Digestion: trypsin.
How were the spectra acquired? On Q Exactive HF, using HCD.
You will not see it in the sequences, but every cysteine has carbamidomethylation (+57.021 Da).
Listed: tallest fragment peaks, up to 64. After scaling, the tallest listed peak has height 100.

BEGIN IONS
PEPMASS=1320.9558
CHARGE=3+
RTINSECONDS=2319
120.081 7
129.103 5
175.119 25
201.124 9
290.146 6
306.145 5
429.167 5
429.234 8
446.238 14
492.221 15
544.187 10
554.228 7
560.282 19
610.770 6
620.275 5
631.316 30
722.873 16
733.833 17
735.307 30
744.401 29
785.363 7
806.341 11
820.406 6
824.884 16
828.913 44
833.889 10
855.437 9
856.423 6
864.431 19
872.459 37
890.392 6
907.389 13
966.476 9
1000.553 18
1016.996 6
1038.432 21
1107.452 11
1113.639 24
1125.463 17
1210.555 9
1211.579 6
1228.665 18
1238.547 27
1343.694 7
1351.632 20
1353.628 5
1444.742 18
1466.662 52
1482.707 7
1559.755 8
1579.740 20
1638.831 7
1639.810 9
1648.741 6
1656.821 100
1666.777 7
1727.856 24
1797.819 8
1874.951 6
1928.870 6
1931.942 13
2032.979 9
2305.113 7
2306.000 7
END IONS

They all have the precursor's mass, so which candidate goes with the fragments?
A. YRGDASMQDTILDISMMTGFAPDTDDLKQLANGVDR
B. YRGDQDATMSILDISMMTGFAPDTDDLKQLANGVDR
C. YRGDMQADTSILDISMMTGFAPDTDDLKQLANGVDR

B = YRGDQDATMSILDISMMTGFAPDTDDLKQLANGVDR. The matched b and y ions number 34 for A, 38 for B and 35 for C.

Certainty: firm
Matched peaks:
y15+ 1656.821
b13+ 1466.662
y15++ 828.913
y8+ 872.459
y6+ 631.316
b6+ 735.307
y7+ 744.401
b11+ 1238.547
y1+ 175.119
y10+ 1113.639
y16+ 1727.856
b9+ 1038.432
b14+ 1579.740
b12+ 1351.632
y5+ 560.282
y16++ 864.431
y13+ 1444.742
y9+ 1000.553
y11+ 1228.665
b13++ 733.833
b10+ 1125.463
b15-H2O++ 824.884
y13++ 722.873
b4+ 492.221
y4+ 446.238
b8+ 907.389
y18+ 1931.942
b10-H2O+ 1107.452
b7+ 806.341
b15++ 833.889
internal PDTDD 544.187
internal SI 201.124
a11+ 1210.555
y18++ 966.476
y8-NH3+ 855.437
y19+ 2032.979
internal SILD 429.234
y14+ 1559.755
b16+ 1797.819
b15+ 1666.777
y12+ 1343.694
b10-H2O++ 554.228
imm F 120.081
b11-H2O++ 610.770
y2+ 290.146
y15-NH3++ 820.406
y19++ 1016.996
b17+ 1928.870
b5+ 620.275
internal TGF 306.145